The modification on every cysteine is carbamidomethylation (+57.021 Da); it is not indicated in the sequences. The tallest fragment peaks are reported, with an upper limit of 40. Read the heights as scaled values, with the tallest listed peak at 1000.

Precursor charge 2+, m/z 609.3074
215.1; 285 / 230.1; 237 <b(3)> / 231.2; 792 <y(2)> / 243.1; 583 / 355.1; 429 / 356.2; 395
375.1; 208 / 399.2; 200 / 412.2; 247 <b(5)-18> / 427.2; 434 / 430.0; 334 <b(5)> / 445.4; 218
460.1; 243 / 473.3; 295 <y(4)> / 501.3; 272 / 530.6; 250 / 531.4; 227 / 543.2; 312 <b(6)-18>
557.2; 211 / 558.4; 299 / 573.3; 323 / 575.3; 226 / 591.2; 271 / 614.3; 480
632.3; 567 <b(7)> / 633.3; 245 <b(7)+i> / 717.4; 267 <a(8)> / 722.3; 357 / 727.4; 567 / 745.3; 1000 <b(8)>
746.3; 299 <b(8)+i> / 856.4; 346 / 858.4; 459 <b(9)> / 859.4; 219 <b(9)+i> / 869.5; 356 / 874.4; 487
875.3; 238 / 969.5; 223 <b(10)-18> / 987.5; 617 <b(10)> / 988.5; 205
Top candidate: GDGAEMAIIELV, 0.99
Monoisotopic mass: 1216.6009 Da
Intensity explained: 43%
Cleavages seen: 6 of 11
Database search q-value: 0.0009
Neutral mass: 1216.600 Da
Residues the ladder does not order: G1-G3, A4-E5, M6-A7, L11-V12

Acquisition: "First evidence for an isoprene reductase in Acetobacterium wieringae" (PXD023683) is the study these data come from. The sample: organism: enrichment culture (Acetobacterium wieringae and Comamonas sp.); material: cells; medium: H2/bicarbonate minimal medium; treatment: isoprene; time: 10 days. Protease for the digest: trypsin. The peptide ions were fragmented by HCD; the mass spectrometer was Orbitrap Fusion Lumos. Fragment tolerance: 0.5 m/z.